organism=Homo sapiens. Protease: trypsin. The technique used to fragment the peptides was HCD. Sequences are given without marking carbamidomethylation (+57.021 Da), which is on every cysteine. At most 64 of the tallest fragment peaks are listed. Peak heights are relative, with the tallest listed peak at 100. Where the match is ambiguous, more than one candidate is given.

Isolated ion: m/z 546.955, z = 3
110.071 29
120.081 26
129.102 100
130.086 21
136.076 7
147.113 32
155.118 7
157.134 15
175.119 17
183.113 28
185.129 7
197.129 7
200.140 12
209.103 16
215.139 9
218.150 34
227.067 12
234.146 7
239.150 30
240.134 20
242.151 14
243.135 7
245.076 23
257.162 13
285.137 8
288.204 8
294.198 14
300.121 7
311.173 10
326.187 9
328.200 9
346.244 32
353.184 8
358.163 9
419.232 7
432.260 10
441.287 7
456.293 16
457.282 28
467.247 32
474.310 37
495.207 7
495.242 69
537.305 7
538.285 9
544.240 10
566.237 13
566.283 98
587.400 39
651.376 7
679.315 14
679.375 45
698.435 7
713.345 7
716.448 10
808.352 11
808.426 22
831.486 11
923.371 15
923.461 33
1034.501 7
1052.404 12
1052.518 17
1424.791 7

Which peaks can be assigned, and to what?
147.113 → y1
218.150 → y2
346.244 → y3
474.310 → y4
587.400 → y5
294.198 → y5^2+
716.448 → y6
537.305 → y9^2+
495.242 → b4
566.283 → b5
679.375 → b6
129.102 → y1-H2O
130.086 → y1-NH3
200.140 → y2-H2O
456.293 → y4-H2O
457.282 → y4-NH3
698.435 → y6-H2O
183.113 → a2
467.247 → a4
538.285 → a5
328.200 → int(QKA)
358.163 → int(LED)
441.287 → int(LQKA)
110.071 → Imm-H
120.081 → Imm-F

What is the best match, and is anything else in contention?
#1 (pyro)-QVFHALEDELQKAK [99%]

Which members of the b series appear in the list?
b4, b5 and b6.

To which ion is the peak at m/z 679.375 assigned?
m/z 679.375 is identified as b6, representing the first 6 residues (QVFHAL), charge 1+.

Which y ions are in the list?
y1, y2, y3, y4, y5, y6 and y9.

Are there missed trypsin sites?
1 in total, after K12.